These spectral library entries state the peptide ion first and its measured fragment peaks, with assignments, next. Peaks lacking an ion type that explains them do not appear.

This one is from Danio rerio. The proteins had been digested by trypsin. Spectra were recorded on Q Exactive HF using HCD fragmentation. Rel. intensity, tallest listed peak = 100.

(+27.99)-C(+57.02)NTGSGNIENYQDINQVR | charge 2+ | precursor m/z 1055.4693
175.120: 56 <y1+>
189.033: 9 <b1+>
274.188: 32 <y2+>
303.077: 15 <b2+>
386.111: 23 <b3-H2O+>
402.248: 23 <y3+>
404.124: 40 <b3+>
443.134: 46 <b4-H2O+>
461.147: 24 <b4+>
499.267: 8 <y4-NH3+>
516.292: 89 <y4+>
530.170: 16 <b5-H2O+>
548.179: 15 <b5+>
587.193: 8 <b6-H2O+>
629.373: 40 <y5+>
701.229: 15 <b7-H2O+>
702.218: 21 <b7-NH3+>
719.235: 10 <b7+>
744.401: 55 <y6+>
814.307: 9 <b8-H2O+>
832.328: 50 <b8+>
855.431: 14 <y7-NH3+>
872.466: 59 <y7+>
1035.534: 43 <y8+>
1149.574: 71 <y9+>
1238.471: 22 <b11+>
1261.587: 22 <y10-NH3+>
1278.612: 100 <y10+>
1391.712: 34 <y11+>
1505.729: 25 <y12+>
1562.756: 28 <y13+>
1649.799: 18 <y14+>
1706.813: 22 <y15+>
Confidence: fairly confident, 90%

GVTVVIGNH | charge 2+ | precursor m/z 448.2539
110.072: 28 <imm(H)>
129.103: 100 <a2+>
156.077: 32 <y1+>
157.098: 20 <b2+>
212.103: 18 <y4-NH3++>
230.150: 10 <a3+>
240.135: 22 <b3-H2O+>
258.145: 14 <b3+>
327.142: 26 <y3+>
339.204: 10 <b4-H2O+>
440.230: 26 <y4+>
539.295: 39 <y5+>
739.410: 10 <y7+>
Confidence: confident, 99%

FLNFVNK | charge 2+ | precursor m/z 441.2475
120.081: 100 <imm(F)>
129.103: 27 <y1-H2O+>
130.087: 5 <y1-NH3+>
147.113: 10 <y1+>
233.165: 36 <a2+>
261.159: 23 <b2+>
375.198: 8 <b3+>
522.268: 13 <b4+>
621.334: 24 <b5+>
734.425: 8 <y6+>
Confidence: confident, 98%

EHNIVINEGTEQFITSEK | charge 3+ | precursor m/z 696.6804
110.072: 7 <imm(H)>
120.081: 100 <imm(F)>
129.103: 18 <y1-H2O+>
130.066: 7 <y2-NH3++>
147.113: 12 <y1+>
267.109: 12 <b2+>
363.189: 9 <y3+>
381.153: 8 <b3+>
464.237: 19 <y4+>
476.227: 6 <b4-H2O+>
494.237: 15 <b4+>
575.292: 9 <b5-H2O+>
577.318: 8 <y5+>
593.304: 22 <b5+>
706.390: 17 <b6+>
724.386: 14 <y6+>
820.438: 7 <b7+>
835.416: 6 <y7-NH3+>
852.445: 13 <y7+>
949.477: 7 <b8+>
981.481: 7 <y8+>
1082.537: 11 <y9+>
1139.556: 10 <y10+>
Confidence: confident, 99%